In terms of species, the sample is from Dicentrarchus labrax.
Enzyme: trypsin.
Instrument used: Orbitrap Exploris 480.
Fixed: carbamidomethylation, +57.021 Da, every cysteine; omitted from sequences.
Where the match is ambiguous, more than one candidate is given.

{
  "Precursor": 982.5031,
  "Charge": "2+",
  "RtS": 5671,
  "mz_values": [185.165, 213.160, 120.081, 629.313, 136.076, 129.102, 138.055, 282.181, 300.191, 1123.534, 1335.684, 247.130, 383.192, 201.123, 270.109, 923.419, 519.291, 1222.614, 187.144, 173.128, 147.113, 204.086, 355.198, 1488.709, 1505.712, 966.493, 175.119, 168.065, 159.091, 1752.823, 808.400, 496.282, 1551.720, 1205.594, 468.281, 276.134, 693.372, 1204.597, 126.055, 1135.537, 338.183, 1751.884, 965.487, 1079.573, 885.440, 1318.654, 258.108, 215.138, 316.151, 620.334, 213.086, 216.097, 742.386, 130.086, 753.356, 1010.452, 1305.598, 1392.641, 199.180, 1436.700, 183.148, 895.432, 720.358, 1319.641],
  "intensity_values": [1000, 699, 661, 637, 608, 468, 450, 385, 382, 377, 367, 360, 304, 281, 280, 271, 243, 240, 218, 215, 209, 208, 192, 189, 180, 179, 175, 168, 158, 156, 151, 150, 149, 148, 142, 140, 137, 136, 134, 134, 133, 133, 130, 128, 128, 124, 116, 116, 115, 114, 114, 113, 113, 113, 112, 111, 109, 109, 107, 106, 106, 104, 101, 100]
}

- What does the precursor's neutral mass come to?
  Taking the proton mass 1.00728 off the m/z and then multiplying by 2 gives 1962.992 Da.

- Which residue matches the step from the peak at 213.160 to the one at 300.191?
  The gap is 87.031, which matches serine (S), residue mass 87.032.

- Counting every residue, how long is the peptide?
  Residue count: 18.

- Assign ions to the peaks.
  247.13 → y2+ +LD
629.31 → y6+
742.39 → y7+ +I
966.49 → y9+ +SH
1079.57 → y10+ +L
1436.70 → y13+ +DNQ
1551.72 → y14+ +D
213.16 → b2+ +VL
300.19 → b3+ +S
885.44 → b8+
1222.61 → b11+ +LSH
1335.68 → b12+ +I
282.18 → b3-H2O+
1204.60 → b11-H2O+
1205.59 → b11-NH3+
1318.65 → b12-NH3+
185.17 → a2+
270.11 → internal PDG
316.15 → internal SLD
338.18 → internal LSH
383.19 → internal IPDG

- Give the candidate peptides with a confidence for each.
  1. VLSLDDNQLSHIPDGLLD	99%

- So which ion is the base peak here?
  The peak at m/z 185.165 belongs to a2+, i.e. the first 2 residues (VL), charge 1+, minus CO.